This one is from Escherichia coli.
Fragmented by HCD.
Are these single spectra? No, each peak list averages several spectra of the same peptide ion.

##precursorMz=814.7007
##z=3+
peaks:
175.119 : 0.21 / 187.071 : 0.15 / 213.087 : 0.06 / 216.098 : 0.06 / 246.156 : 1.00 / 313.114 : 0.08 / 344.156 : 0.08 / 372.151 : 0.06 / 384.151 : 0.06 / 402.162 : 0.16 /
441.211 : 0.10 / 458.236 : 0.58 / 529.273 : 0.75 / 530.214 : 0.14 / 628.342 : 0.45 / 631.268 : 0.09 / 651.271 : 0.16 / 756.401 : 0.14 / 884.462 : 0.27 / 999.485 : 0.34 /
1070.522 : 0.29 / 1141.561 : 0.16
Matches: {"ADSGAQTNN(deam)GQANAAADAGQVAPDAR": "75%", "ADSGAQTN(deam)NGQANAAADAGQVAPDAR": "15%", "ADSGAQTNNGQAN(deam)AAADAGQVAPDAR": "10%"}
Source protein: Uncharacterized protein YbgS (ybgS, P0AAV6)
Fragment annotation under the best match:
  175.12 y1
  187.07 b2
  213.09 PD internal
  216.10 TN internal
  246.16 y2
  313.11 b4-H2O
  344.16 y3-NH3
  372.15 N(deam)GQA internal
  384.15 b5-H2O
  402.16 b5
  441.21 y4-NH3
  458.24 y4
  529.27 y5
  628.34 y6
  631.27 b7
  756.40 y7
  884.46 y9
  999.49 y10
  1070.52 y11
  1141.56 y12